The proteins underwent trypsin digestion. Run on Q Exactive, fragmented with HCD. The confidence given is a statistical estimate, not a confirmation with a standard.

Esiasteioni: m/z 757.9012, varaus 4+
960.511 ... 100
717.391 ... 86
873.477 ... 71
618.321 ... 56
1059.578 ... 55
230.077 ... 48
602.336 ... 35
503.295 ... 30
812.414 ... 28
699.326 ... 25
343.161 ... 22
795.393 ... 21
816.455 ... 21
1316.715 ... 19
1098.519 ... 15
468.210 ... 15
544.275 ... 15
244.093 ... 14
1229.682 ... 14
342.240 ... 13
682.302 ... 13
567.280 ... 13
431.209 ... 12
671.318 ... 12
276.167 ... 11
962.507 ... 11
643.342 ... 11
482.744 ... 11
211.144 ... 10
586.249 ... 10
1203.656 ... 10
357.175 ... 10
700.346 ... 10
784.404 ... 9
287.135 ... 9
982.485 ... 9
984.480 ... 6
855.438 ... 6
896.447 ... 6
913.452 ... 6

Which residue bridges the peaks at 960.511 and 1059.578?
The residue mass of valine (V) is 99.068, which matches the gap of 99.067.

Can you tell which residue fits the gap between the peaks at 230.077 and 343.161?
gap=113.084; residue=leucine or isoleucine (L/I); residue mass=113.084

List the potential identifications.
DNLQDLITSLEAISAQSGIVSGVVDNLTR (0.99)

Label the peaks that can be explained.
b2+ at 230.08; internal QD at 244.09; y2+ at 276.17; internal SAQ at 287.14; b3+ at 343.16; internal LQD at 357.18; y4+ at 503.30; b5+ at 586.25; y5+ at 618.32; b6-NH3+ at 682.30; b6+ at 699.33; y6+ at 717.39; b7-NH3+ at 795.39; b7+ at 812.41; y7+ at 816.46; y8+ at 873.48; b8-NH3+ at 896.45; b8+ at 913.45; y9+ at 960.51; b9-H2O+ at 982.49; y10+ at 1059.58; y12+ at 1229.68; y13+ at 1316.72

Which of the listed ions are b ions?
b2, b3, b5, b6, b7 and b8.